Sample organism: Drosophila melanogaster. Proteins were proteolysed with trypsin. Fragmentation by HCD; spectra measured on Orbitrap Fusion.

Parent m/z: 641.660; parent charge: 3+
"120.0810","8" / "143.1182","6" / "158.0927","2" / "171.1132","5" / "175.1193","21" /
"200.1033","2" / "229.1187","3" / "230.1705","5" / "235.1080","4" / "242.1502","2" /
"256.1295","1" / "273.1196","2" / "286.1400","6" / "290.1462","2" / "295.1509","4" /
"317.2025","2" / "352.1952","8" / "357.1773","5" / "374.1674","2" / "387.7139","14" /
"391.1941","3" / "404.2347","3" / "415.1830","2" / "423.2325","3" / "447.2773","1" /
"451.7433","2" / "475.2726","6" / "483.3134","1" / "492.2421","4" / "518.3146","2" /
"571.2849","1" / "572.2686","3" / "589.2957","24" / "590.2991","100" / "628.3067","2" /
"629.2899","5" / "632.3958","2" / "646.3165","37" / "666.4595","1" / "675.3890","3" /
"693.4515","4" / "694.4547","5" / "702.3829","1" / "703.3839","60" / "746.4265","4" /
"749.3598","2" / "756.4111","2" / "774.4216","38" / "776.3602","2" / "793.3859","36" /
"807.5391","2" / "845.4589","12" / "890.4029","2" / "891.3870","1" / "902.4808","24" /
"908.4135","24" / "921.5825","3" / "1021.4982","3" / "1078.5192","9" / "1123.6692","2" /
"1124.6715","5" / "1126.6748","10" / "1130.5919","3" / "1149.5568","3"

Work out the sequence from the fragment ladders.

Precursor record: m/z 641.660 | charge 3+ | neutral mass 1921.958 Da.

y series, read from the C-terminus, starting from water plus a proton (19.018):
y1 175.1193: +156.1015 = R
y2 290.1462: +115.0269 = D
y3 391.1941: +101.0479 = T
y4 492.2421: +101.0480 = T
y5 589.2957: +97.0536 = P
y6 646.3165: +57.0208 = G
y7 793.3859: +147.0694 = F
y8 908.4135: +115.0276 = D
y9 1021.4982: +113.0847 = L/I
y10 1078.5192: +57.0210 = G
y11 1149.5568: +71.0376 = A
Remainder from the last y ion to MH+: 773.41 = an unresolved gap

With a proton (1.007) as the starting point, the b ladder from the N-terminus reads:
b1 317.2025: +316.1952 = S with the terminal +229.16
b2 404.2347: +87.0322 = S
b3 475.2726: +71.0379 = A
b4 590.2991: +115.0265 = D
b5 703.3839: +113.0848 = L/I
b6 774.4216: +71.0377 = A
b7 845.4589: +71.0373 = A
b8 902.4808: +57.0219 = G
b10 1130.5919: +228.1111 = perhaps D + L/I, or E + V, or M + P (order unknown)

Record: peptide [TMT6plex]-SSADLAAGLDFGPTTDR, matched; mass 1921.958 Da, calculated. The masses do not tell L from I, so that choice is not read from the ladders.

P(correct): 99%
Assignments:
120.0810 F immonium
143.1182 internal-GL-CO
158.0927 y1-NH3
171.1132 internal-GL
175.1193 y1
200.1033 internal-AAG
229.1187 internal-DL
230.1705 cleaved tag
242.1502 internal-AGL
256.1295 internal-GPT
273.1196 y2-NH3
286.1400 internal-GLD
290.1462 y2
295.1509 y5^2
317.2025 b1
357.1773 internal-AGLD
374.1674 y3-NH3
391.1941 y3
404.2347 b2
415.1830 internal-PTTD
447.2773 a3
475.2726 b3
492.2421 y4
571.2849 y5-H2O
572.2686 y5-NH3
589.2957 y5
590.2991 b4
628.3067 y6-H2O
629.2899 y6-NH3
646.3165 y6
675.3890 a5
703.3839 b5
746.4265 a6
756.4111 b6-H2O
774.4216 b6
776.3602 y7-NH3
793.3859 y7
845.4589 b7
890.4029 y8-H2O
891.3870 y8-NH3
902.4808 b8
908.4135 y8
1021.4982 y9
1078.5192 y10
1130.5919 b10
1149.5568 y11